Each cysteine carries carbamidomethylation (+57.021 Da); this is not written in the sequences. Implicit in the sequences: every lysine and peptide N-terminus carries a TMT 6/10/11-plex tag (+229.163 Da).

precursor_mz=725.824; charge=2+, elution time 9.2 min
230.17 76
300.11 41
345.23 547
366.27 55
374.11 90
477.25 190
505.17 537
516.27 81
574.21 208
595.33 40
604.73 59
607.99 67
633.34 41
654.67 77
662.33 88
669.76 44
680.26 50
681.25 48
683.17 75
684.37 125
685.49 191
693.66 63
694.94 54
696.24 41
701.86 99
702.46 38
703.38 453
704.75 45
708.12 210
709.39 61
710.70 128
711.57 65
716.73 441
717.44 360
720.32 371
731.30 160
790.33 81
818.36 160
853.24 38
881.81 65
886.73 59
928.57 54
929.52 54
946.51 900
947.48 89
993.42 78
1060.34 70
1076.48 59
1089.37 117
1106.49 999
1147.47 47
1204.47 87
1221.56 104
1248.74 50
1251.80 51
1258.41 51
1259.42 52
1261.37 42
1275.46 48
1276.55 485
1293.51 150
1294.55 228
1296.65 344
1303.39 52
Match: DCPESQNSER
Estimated confidence: 0.99
PTMs: only the fixed ones
Monoisotopic mass: 1449.6357 Da
Share of listed intensity explained: 61%
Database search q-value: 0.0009
Protein: Zinc finger CCHC domain-containing protein 9 (ZCCHC9, Q8N567)
Location: 225-234
Protein's organism: Homo sapiens
Measured neutral mass: 1449.633 Da
Stretches of unproven order: P3-E4, Q6-N7
Identified fragments: b1 (345.23), y3-NH3 (374.11), a2 (477.25), y4 or b2 (505.17), a3 (574.21), y5 (633.34), y6-H2O (702.46), a4 (703.38), prec-H2O^2 (716.73), y6 (720.32), b4 (731.30), a5 (790.33), b5 (818.36), y8 (946.51), y8 isotope (947.48), b7 (1060.34), y9-NH3 (1089.37), y9 (1106.49), b8 (1147.47), b9-NH3 (1259.42), b9 (1276.55)

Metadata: Sample species: Homo sapiens. Experimental condition: fraction: 2. The protein sample was treated with trypsin for digestion. How were the spectra acquired? On Orbitrap Fusion Lumos, using CID. Low-resolution MS/MS; allow 0.5 m/z on fragment masses.